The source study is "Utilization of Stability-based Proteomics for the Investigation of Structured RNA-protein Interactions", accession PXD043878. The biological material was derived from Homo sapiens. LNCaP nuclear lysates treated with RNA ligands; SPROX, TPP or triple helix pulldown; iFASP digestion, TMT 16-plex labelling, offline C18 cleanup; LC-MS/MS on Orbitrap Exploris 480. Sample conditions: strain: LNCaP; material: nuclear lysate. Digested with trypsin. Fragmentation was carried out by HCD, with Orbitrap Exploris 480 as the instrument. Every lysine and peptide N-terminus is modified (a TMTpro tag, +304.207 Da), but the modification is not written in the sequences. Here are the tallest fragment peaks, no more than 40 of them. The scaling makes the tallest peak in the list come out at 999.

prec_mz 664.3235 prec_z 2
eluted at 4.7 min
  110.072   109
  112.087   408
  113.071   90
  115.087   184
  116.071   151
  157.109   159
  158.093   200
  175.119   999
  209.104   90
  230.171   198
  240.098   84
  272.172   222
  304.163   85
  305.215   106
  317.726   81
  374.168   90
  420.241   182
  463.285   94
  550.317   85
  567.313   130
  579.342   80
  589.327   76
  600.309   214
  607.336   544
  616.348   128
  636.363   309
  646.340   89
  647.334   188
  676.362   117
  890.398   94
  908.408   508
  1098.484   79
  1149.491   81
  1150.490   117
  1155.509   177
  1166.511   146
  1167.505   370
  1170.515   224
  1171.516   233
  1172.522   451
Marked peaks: 175.12 -> y1 +R; 304.16 -> y2 +E; 908.41 -> y8; 420.24 -> b1 +D; 676.36 -> b3 +QQ; 157.11 -> y1-18; 158.09 -> y1-17; 374.17 -> y3-17; 890.40 -> y8-18; 112.09 -> Imm-R-17; 305.22 -> cleaved tag
Top hit: DQQSSSSER
Estimated confidence: almost certain
Chemical formula: C45[13C]7H87N15[15N]2O23
Calculated monoisotopic mass: 1326.6336 Da
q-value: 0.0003
Measured neutral mass: 1326.632 Da
Order taken from the database: none